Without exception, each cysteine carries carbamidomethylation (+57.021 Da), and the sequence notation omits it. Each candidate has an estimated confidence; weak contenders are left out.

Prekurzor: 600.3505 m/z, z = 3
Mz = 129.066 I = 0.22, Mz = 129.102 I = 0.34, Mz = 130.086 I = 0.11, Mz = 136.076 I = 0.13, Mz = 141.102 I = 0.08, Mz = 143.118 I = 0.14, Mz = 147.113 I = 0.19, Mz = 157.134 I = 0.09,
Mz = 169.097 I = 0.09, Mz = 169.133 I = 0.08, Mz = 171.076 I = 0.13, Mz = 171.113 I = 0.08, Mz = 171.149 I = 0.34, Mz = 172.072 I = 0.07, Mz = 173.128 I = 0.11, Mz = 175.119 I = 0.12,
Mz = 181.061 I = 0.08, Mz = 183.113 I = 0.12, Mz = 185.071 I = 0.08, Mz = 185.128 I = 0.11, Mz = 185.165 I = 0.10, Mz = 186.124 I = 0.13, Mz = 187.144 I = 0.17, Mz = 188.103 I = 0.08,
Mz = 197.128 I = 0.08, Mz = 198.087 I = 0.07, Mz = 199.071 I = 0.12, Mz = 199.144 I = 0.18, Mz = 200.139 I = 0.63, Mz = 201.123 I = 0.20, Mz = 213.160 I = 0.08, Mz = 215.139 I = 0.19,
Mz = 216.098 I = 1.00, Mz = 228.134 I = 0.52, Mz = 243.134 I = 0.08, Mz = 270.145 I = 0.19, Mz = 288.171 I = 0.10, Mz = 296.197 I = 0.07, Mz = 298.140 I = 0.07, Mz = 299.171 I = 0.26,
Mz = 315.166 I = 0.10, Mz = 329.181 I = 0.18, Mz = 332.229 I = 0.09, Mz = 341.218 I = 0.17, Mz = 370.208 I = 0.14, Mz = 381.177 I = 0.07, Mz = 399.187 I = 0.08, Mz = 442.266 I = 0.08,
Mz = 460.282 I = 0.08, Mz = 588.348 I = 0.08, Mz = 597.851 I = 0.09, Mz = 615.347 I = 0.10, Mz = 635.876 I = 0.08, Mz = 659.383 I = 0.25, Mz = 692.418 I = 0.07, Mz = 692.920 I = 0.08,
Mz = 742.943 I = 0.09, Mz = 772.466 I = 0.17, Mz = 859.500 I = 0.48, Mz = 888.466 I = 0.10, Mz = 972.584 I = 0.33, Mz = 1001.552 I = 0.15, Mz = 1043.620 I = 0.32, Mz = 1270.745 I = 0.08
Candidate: TNVTLNLALSLAQQGKK
Assignment confidence: 99%
Other possibilities: n/a
Modified residues: none
Molecular formula: C78H139N23O25
Calculated mass: 1798.0312 Da
Intensity explained: 47%
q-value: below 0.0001
Taxon: Aliivibrio salmonicida
Observed mass: 1798.030 Da
Annotated peaks: 129.102 -> y1-H2O; 130.086 -> y1-NH3; 147.113 -> y1; 188.103 -> a2; 198.087 -> b2-H2O; 199.071 -> b2-NH3; 216.098 -> b2; 298.140 -> b3-NH3; 299.171 -> int. NLA; 315.166 -> b3; 329.181 -> int. TLN; 332.229 -> y3; 341.218 -> int. LNL; 399.187 -> b4-NH3; 442.266 -> int. TLNL; 588.348 -> y5; 635.876 -> y12 2+; 659.383 -> y6; 692.418 -> y13 2+; 692.920 -> y13 2+ 13C; 742.943 -> y14 2+; 772.466 -> y7; 859.500 -> y8; 972.584 -> y9; 1043.620 -> y10; 1270.745 -> y12

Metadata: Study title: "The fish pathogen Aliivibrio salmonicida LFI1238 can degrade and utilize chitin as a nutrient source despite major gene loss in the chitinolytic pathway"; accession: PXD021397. Taxon: Aliivibrio salmonicida LFI1238. Sample conditions: strain: LFI1238; medium: minimal medium with 1% beta-chitin as sole carbon source; time: mid-exponential phase. The enzyme used for digestion was trypsin. These are HCD spectra acquired on Q Exactive.